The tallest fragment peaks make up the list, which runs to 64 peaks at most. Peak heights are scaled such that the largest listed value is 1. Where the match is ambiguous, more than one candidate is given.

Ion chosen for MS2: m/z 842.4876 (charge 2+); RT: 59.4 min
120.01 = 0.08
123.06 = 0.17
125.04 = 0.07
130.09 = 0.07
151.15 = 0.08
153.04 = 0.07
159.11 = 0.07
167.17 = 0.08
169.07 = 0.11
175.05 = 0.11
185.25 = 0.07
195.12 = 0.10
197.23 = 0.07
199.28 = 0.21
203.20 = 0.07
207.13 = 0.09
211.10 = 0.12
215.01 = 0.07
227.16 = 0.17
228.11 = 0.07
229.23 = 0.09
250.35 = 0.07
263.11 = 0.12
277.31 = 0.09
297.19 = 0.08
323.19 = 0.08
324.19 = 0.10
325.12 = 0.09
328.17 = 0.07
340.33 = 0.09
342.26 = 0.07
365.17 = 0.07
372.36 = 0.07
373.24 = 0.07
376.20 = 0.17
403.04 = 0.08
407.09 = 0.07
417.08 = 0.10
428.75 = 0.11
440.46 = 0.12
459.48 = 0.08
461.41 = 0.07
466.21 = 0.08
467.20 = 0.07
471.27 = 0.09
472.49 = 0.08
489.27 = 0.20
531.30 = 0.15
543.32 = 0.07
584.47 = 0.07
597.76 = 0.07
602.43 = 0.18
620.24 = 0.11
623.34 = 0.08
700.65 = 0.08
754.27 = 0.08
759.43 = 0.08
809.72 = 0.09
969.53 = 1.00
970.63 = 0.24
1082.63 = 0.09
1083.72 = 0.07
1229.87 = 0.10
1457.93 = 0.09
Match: IIIDFLPIIDNIER (confident, 99%)
Modified residues: none; Molecular formula: C79H130N18O22; Mass error: -0.0 ppm; Cleavages seen: 9 of 13; Measured neutral mass: 1682.961 Da
Fragment assignments: y8 (969.53); y8 iso1 (970.63); a2 (199.28); b5 (602.43); b2 (227.16); y4 (531.30); y1 (175.05); y3 (417.08); y10 (1229.87); b3 (340.33); y12 (1457.93); y9 (1082.63); F immonium (120.01); y6 (759.43); b5-18 (584.47); y9 iso1 (1083.72)

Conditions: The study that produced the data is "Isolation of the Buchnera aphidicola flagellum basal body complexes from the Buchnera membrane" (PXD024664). Material from Buchnera aphidicola str. APS (Acyrthosiphon pisum) was analysed. Recorded for this sample: strain: APS (symbiont of Acyrthosiphon pisum); material: Buchnera cells isolated from pea aphids; host: Acyrthosiphon pisum line LSR1, 4th instar. Proteolysis was carried out with trypsin. Measured on Orbitrap Fusion. Fragment masses are of low resolution, good to about 0.5 m/z.